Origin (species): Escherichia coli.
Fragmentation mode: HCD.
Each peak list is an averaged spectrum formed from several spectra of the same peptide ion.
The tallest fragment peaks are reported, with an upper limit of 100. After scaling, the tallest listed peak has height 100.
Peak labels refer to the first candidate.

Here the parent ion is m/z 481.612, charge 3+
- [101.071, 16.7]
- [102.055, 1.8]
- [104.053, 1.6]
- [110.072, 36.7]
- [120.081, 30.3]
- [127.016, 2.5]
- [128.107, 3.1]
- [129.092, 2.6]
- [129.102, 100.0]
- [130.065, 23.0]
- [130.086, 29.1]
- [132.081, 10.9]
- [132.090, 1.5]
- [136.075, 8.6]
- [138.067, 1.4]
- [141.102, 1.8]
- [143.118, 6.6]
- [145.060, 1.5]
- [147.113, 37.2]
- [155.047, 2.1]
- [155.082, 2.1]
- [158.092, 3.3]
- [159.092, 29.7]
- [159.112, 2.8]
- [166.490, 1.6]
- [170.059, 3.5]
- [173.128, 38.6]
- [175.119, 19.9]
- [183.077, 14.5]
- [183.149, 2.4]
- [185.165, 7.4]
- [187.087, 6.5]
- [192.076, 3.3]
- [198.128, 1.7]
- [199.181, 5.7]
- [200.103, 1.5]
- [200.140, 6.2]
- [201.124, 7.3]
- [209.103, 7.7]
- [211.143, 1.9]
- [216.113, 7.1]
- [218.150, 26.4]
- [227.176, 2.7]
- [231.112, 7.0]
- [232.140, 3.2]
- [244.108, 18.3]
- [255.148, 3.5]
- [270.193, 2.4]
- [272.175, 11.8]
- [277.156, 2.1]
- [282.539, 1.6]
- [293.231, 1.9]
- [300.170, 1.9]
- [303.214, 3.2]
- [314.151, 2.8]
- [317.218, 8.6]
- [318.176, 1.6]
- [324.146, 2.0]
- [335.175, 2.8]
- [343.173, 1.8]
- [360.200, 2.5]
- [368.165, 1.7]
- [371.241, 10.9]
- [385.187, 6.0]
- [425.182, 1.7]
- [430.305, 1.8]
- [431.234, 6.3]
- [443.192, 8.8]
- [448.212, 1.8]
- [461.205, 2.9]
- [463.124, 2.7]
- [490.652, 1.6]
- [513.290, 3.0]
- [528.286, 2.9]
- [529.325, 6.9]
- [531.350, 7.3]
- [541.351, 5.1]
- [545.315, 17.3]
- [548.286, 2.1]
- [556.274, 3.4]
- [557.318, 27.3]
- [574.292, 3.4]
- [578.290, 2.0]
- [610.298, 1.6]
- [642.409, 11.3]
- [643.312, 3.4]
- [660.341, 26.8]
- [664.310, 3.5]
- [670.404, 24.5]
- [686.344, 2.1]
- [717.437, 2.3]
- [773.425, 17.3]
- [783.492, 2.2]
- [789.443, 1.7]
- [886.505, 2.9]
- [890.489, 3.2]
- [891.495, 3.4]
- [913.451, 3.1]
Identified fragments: y1 +R 175.119 | y2 +K 303.214 | y4 +NQ 545.315 | y5 +D 660.341 | y6 +L 773.425 | y7 +L 886.505 | b2 +RI 270.193 | b3 +T 371.241 | b4 +W 557.318 | b5 +L 670.404 | b6 +L 783.492 | y1-NH3 158.092 | y4-NH3 528.286 | y5-NH3 643.312 | a4 529.325 | a5 642.409 | Q immonium 101.071 | W immonium 159.092
Possible peptides: {"RITWLLDNQKR": "99%"}
Formula: C64H107N21O17; Calculated monoisotopic mass: 1441.8154 Da; Source protein: HTH-type transcriptional regulator PunR (punR, P0ACR2); Protein's organism: Escherichia coli